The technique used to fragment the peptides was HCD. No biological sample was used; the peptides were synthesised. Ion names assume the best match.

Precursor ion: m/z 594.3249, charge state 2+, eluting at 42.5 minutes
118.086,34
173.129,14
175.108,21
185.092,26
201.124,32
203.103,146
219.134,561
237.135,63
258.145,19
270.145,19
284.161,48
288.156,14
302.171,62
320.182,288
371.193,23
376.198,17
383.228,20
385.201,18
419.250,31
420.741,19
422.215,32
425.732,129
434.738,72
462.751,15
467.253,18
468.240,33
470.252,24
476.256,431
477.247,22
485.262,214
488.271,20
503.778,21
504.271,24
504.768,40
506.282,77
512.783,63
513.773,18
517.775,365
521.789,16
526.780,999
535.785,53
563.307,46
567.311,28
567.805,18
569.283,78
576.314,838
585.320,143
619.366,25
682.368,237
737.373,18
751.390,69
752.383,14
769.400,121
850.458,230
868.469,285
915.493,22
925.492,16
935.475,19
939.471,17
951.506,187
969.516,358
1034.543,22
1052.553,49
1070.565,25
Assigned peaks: 118.086 (y1); 219.134 (y2); 320.182 (y3); 419.250 (y4); 506.282 (y5); 619.366 (y6); 237.135 (b2); 422.215 (b4); 569.283 (b5); 682.368 (b6); 769.400 (b7); 385.201 (b7(2+)); 868.469 (b8); 434.738 (b8(2+)); 969.516 (b9); 485.262 (b9(2+)); 1070.565 (b10); 535.785 (b10(2+)); 201.124 (y2-H2O); 302.171 (y3-H2O); 488.271 (y5-H2O); 751.390 (b7-H2O); 376.198 (b7-H2O(2+)); 850.458 (b8-H2O); 425.732 (b8-H2O(2+)); 476.256 (b9-H2O(2+)); 1052.553 (b10-H2O); 526.780 (b10-H2O(2+)); 585.320 (precursor-H2O(2+)); 175.108 (internal-TT-CO); 185.092 (internal-TT-H2O); 203.103 (internal-TT); 270.145 (internal-SVT-H2O); 288.156 (internal-SVT)
Assignment: VHNAFLSVTTV
Estimated probability: 99%
Modifications: none | Monoisotopic mass: 1186.6346 Da | Matched intensity: 71% | Backbone bonds with an ion: 8 of 10 | Stretches of unproven order: V1-H2, N3-A4